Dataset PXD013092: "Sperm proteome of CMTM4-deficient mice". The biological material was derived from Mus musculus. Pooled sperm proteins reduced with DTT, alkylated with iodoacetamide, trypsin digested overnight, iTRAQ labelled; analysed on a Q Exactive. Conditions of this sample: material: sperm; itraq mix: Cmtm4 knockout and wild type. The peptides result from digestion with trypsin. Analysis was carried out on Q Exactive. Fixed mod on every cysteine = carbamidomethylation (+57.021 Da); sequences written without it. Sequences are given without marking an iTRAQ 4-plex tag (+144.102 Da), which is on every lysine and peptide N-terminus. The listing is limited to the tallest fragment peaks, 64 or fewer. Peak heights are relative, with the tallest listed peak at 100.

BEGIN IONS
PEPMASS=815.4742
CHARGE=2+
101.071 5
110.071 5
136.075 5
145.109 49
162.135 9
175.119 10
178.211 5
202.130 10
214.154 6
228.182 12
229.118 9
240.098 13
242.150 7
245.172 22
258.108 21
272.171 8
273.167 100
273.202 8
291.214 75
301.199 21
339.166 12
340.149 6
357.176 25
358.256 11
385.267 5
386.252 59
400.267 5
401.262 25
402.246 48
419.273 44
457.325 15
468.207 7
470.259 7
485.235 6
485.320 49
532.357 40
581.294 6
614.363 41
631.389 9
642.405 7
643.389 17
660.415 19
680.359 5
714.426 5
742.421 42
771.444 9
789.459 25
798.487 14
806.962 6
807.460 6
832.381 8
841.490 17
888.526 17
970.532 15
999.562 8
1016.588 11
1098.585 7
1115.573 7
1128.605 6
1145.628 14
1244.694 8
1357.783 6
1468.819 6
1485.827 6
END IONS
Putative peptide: QLVEQVEQIQK (99%)
PTMs: only the fixed ones
Chemical formula: C66[13C]6H124N18[15N]2O22
Share of listed intensity explained: 85%
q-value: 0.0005
Residues whose order the peaks leave open: none
Interpreted peaks:
- 291.214: y1
- 419.273: y2
- 532.357: y3
- 660.415: y4
- 789.459: y5
- 888.526: y6
- 1016.588: y7
- 1145.628: y8
- 1244.694: y9
- 1357.783: y10
- 273.167: b1
- 386.252: b2
- 485.320: b3
- 614.363: b4
- 742.421: b5
- 841.490: b6
- 970.532: b7
- 1098.585: b8
- 273.202: y1-18
- 401.262: y2-18
- 402.246: y2-17
- 642.405: y4-18
- 643.389: y4-17
- 771.444: y5-18
- 999.562: y7-17
- 1128.605: y8-17
- 245.172: a1
- 358.256: a2
- 457.325: a3
- 714.426: a5
- 806.962: precursor-17^2
- 214.154: internal QI-28
- 229.118: internal VE
- 240.098: internal EQ-18
- 242.150: internal QI
- 258.108: internal EQ
- 339.166: internal VEQ-18
- 357.176: internal VEQ
- 470.259: internal LVEQ
- 485.235: internal QVEQ
- 101.071: immonium Q
- 145.109: intact tag
- 807.460: precursor-17^2 13C